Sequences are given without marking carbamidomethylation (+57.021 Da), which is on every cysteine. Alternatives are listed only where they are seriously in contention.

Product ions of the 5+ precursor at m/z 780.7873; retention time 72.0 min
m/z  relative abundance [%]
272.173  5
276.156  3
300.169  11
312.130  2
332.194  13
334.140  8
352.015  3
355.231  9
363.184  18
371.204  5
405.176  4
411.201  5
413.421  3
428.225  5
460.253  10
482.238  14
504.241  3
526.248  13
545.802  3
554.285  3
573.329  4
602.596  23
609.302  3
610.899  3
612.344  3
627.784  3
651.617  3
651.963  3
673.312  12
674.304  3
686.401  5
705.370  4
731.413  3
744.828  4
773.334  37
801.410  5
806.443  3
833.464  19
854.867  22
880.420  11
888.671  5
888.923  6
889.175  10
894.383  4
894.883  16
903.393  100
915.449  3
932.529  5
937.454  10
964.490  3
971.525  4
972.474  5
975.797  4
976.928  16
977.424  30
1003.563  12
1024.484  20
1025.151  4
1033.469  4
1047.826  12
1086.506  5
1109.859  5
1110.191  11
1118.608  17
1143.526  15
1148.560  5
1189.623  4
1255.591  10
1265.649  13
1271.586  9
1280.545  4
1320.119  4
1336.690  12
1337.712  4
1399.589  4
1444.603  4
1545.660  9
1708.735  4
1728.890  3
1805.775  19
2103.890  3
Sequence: AFIQLWAFDAVKGKCVLFPYGGCQGNGNKFYSEK
Estimated confidence: firm, 99%
Other candidates: n/a
Modified residues: only the fixed ones
Elemental formula: C181H263N45O48S2
Monoisotopic mass: 3898.8964 Da
Share of listed intensity explained: 65%
Protein: Protein AMBP (AMBP, P02760)
Position in protein: 298-331
Taxon: Homo sapiens
Peak identities:
- 272.17: int. LW-CO
- 276.16: y2
- 300.17: int. LW
- 332.19: b3
- 355.23: int. IQL
- 363.18: y3
- 371.20: int. LWA
- 405.18: int. AFDA
- 428.23: int. QLW
- 460.25: b4
- 526.25: y4
- 573.33: b5
- 602.60: y16+++
- 627.78: y11-NH3++
- 651.62: y17+++
- 673.31: y5
- 744.83: y13++
- 773.33: y14++
- 801.41: y6
- 854.87: y15++
- 894.38: y16-H2O++
- 894.88: y16-NH3++
- 903.39: y16++
- 915.45: y7
- 972.47: y8
- 976.93: y17++
- 977.42: y17++ isotope
- 1033.47: y18++
- 1047.83: y28+++
- 1086.51: y9
- 1109.86: y29+++
- 1110.19: y29+++ isotope
- 1143.53: y10
- 1255.59: y22++
- 1271.59: y11
- 1545.66: y14
- 1708.74: y15
- 1805.78: y16

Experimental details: organism=Homo sapiens. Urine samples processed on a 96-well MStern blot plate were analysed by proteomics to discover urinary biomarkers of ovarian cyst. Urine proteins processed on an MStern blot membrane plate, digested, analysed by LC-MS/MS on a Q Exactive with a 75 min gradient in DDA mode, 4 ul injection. Sample conditions: material: urine; method: MStern blot, Q Exactive, 75 min gradient, DDA. Digestion of the proteins employed trypsin. Fragmentation method: HCD.